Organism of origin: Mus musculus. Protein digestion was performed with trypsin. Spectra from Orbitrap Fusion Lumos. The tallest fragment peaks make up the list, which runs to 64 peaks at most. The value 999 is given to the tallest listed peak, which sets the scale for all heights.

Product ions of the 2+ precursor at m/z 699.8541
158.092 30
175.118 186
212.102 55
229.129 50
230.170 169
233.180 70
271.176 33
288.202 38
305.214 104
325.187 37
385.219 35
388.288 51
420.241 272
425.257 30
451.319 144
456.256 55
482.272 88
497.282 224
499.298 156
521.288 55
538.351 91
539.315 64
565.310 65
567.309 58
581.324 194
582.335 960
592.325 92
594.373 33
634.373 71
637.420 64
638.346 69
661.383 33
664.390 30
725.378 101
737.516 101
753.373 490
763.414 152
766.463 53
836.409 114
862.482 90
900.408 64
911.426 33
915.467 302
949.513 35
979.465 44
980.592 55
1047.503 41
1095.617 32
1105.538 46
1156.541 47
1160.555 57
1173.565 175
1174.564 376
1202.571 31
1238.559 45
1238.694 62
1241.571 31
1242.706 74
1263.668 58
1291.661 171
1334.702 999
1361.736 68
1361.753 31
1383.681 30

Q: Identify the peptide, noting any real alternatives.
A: (+304.21)-DFADM(+15.99)PNLR
Est. probability: 99%

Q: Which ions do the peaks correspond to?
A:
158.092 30 y1-NH3
175.118 186 y1
212.102 55 ?
229.129 50 ?
230.170 169 ?
233.180 70 ?
271.176 33 y2-NH3
288.202 38 y2
305.214 104 cleaved tag
325.187 37 PNL internal
385.219 35 y3-NH3
388.288 51 ?
420.241 272 b1
425.257 30 ?
451.319 144 ?
456.256 55 ?
482.272 88 y4-NH3
497.282 224 ?
499.298 156 y4
521.288 55 ?
538.351 91 ?
539.315 64 a2
565.310 65 ?
567.309 58 b2
581.324 194 ?
582.335 960 y5-CH4SO
592.325 92 ?
594.373 33 ?
634.373 71 ?
637.420 64 ?
638.346 69 b3
661.383 33 ?
664.390 30 ?
725.378 101 a4
737.516 101 ?
753.373 490 b4
763.414 152 ?
766.463 53 ?
836.409 114 b5-CH4SO
862.482 90 ?
900.408 64 b5
911.426 33 ?
915.467 302 y8-CH4SO
949.513 35 ?
979.465 44 y8
980.592 55 ?
1047.503 41 b7-CH4SO
1095.617 32 ?
1105.538 46 ?
1156.541 47 ?
1160.555 57 ?
1173.565 175 ?
1174.564 376 ?
1202.571 31 ?
1238.559 45 ?
1238.694 62 ?
1241.571 31 ?
1242.706 74 ?
1263.668 58 ?
1291.661 171 ?
1334.702 999 ?
1361.736 68 ?
1361.753 31 ?
1383.681 30 ?

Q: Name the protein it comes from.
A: Mimecan (Ogn, Q62000), residues 138 to 146.

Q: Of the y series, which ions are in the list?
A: y1, y2, y4 and y8.

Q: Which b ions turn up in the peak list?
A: b1, b2, b3, b4 and b5.

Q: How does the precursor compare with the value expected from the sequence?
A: The calculated m/z is 699.8540, so the error is +0.2 ppm.